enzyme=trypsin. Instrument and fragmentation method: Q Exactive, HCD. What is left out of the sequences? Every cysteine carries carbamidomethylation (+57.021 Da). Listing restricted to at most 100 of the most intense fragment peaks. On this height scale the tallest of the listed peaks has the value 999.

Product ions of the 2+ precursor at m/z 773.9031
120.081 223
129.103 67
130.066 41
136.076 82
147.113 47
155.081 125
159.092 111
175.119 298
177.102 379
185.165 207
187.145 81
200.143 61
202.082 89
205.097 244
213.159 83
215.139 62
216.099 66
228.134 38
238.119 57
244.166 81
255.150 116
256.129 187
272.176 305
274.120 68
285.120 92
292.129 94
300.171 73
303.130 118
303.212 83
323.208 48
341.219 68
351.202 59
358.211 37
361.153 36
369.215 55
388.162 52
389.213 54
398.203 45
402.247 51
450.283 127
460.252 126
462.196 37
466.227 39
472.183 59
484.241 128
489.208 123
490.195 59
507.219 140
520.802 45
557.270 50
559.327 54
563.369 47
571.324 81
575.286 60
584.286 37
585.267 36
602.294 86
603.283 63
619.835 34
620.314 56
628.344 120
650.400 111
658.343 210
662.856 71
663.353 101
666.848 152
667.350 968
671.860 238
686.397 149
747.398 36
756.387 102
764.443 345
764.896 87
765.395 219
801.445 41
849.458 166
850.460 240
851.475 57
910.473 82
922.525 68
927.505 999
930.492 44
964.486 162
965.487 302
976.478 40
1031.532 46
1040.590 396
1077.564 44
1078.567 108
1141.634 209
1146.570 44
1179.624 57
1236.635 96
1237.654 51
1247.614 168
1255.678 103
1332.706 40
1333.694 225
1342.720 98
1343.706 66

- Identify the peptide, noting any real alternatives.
  GFSNTIYNSIFKR [secure, 99%]

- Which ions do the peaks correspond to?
  175.12,y1
303.21,y2
450.28,y3
563.37,y4
650.40,y5
764.44,y6
927.51,y7
1040.59,y8
520.80,y8 2+
1141.63,y9
571.32,y9 2+
1255.68,y10
628.34,y10 2+
1342.72,y11
671.86,y11 2+
205.10,b2
292.13,b3
507.22,b5
620.31,b6
910.47,y7-NH3
1237.65,y10-H2O
619.84,y10-NH3 2+
662.86,y11-H2O 2+
663.35,y11-NH3 2+
274.12,b3-H2O
388.16,b4-H2O
489.21,b5-H2O
490.20,b5-NH3
602.29,b6-H2O
603.28,b6-NH3
177.10,a2
764.90,prec-H2O 2+
765.40,prec-NH3 2+
187.15,internal TI-CO
202.08,internal SN
215.14,internal TI
216.10,internal NT
285.12,internal SNT-H2O
303.13,internal SNT
120.08,Imm-F
136.08,Imm-Y

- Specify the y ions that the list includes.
  y1, y2, y3, y4, y5, y6, y7, y8, y9, y10 and y11.